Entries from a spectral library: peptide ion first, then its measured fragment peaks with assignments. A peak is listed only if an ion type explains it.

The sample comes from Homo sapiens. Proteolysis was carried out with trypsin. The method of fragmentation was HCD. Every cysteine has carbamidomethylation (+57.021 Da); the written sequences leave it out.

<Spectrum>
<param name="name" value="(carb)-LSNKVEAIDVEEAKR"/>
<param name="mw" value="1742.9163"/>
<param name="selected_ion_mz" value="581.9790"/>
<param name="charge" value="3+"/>
<mz>129.1023 157.0968 175.1189 226.1183 243.1454 244.1277 303.2143 307.6675 366.2068 374.2523 503.2946 632.3359 731.4070 785.4135 846.4310 959.5183 1013.5181 1159.5953</mz>
<intensity>1.00 0.14 0.47 0.07 0.04 0.04 0.05 0.05 0.05 0.08 0.19 0.37 0.22 0.07 0.43 0.08 0.07 0.05</intensity>
<assignment>"a1" "b1" "y1" "b2-18" "y4-18^2+" "b2" "y2" "y5-18^2+" "y6^2+" "y3" "y4" "y5" "y6" "b7" "y7" "y8" "b9" "y10"</assignment>
</Spectrum>
Confidence: firm, 99%

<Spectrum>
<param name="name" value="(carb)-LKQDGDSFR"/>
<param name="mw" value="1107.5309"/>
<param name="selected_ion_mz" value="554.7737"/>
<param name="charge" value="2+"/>
<mz>120.0806 129.1022 157.0975 158.0924 175.1190 257.1608 268.1654 285.1920 305.1606 322.1870 392.1923 403.6747 409.2191 459.2072 468.2140 476.7273 524.2426 546.2597 581.2675 696.2944 806.3420 807.3264 824.3531 952.4466</mz>
<intensity>0.02 1.00 0.02 0.04 0.20 0.02 0.13 0.03 0.03 0.03 0.02 0.04 0.37 0.03 0.12 0.35 0.03 0.03 0.45 0.59 0.18 0.32 0.92 0.11</intensity>
<assignment>"immonium F" "a1" "b1" "y1-17" "y1" "int KQ" "b2-17" "b2" "y2-17" "y2" "y3-17" "y7-18^2+" "y3" "b8-17^2+" "y8-17^2+" "y8^2+" "y4" "parent-17^2+" "y5" "y6" "y7-18" "y7-17" "y7" "y8"</assignment>
</Spectrum>
Confidence: firm, 99%

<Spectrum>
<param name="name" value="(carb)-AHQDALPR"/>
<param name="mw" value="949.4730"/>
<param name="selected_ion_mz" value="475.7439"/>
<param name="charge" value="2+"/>
<mz>158.0914 175.1188 224.1141 252.1090 255.1450 266.1247 272.1715 315.1298 363.1405 385.2553 418.7216 452.1893 456.2920 467.2293 495.1939 566.2310 571.3193 681.3669 682.3502 699.3777</mz>
<intensity>0.04 0.20 0.07 0.20 0.32 0.09 0.24 0.07 0.05 0.06 0.38 0.04 0.56 0.04 0.05 0.06 0.54 0.09 0.18 1.00</intensity>
<assignment>"y1-17" "y1" "a2" "b2" "y2-17" "int HQ" "y2" "int QDA" "b3-17" "y3" "y7^2+" "int HQDA" "y4" "parent-17^2+" "b4" "b5" "y5" "y6-18" "y6-17" "y6"</assignment>
</Spectrum>
Confidence: firm, 99%